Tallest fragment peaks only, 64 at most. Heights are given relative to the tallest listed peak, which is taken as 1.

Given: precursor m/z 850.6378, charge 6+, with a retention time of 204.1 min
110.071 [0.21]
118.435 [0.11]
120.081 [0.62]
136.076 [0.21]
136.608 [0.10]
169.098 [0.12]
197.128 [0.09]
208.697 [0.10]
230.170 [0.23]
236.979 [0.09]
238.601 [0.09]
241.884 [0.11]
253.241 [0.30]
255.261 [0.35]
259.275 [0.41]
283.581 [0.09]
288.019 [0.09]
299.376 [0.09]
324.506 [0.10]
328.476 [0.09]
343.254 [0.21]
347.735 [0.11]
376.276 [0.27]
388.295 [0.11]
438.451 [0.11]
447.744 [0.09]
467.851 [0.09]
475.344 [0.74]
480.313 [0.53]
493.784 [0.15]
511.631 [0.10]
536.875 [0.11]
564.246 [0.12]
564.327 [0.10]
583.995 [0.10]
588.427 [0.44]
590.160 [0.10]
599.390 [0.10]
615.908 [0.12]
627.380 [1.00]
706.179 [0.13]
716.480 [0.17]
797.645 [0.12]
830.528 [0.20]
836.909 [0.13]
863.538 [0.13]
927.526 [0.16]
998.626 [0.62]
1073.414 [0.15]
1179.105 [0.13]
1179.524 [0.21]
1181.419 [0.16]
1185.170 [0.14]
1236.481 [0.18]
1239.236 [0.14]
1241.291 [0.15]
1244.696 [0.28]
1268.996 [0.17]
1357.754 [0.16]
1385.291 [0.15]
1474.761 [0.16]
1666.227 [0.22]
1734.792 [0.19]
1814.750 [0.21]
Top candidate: [+229.1629]-IHFPLATYAPVISAEK[+229.1629]AYHEQLSVAEITNATFEPANQLVK[+229.1629]
Conf.: very likely
Modifications: a TMT 6/10/11-plex tag on the N-terminus, a TMT 6/10/11-plex tag on K16 and a TMT 6/10/11-plex tag on K40 | Formula: C227[13C]12H372N53[15N]3O66 | Calculated mass: 5097.7788 Da | Bond coverage: 9 of 39 | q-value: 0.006 | Protein: Uncharacterized protein (MGAL_10B059494, A0A8B6EB88) | Protein positions: 222-261 | Organism: Mytilus galloprovincialis | Stretches of unproven order: P4-E33, P34-A35
Annotation:
* 376.276 = y1
* 475.344 = y2
* 588.427 = y3
* 716.480 = y4
* 830.528 = y5
* 998.626 = y7
* 343.254 = b1
* 480.313 = b2
* 627.380 = b3
* 1357.754 = y10-18
* 599.390 = a3
* 169.098 = internal AP
* 197.128 = internal PV
* 110.071 = immonium H
* 120.081 = immonium F
* 136.076 = immonium Y
* 230.170 = intact tag

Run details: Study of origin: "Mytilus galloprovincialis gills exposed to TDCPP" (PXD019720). Material from Mytilus galloprovincialis was analysed. Protease used: trypsin. The mass spectrometer was LTQ Orbitrap Elite.